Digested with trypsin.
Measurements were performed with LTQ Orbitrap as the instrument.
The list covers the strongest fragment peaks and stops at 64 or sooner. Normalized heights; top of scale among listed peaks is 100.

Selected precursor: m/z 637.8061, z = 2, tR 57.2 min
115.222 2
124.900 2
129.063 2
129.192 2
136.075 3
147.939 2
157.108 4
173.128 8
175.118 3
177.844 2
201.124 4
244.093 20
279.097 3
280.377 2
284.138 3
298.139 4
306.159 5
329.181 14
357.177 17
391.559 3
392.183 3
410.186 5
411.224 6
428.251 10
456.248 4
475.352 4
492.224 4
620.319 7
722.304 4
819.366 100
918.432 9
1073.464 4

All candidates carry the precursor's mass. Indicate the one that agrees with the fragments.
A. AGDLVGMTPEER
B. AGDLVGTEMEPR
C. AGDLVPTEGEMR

AGDLVPTEGEMR (C). b and y ions matched in the spectrum: 7 for A, 7 for B and 9 for C.

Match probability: 0.99
Identified fragments:
157.108	y1-H2O
175.118	y1
244.093	b3
306.159	y2
329.181	a4
357.177	b4
410.186	y7²⁺
428.251	a5
456.248	b5
492.224	y4
819.366	y7
918.432	y8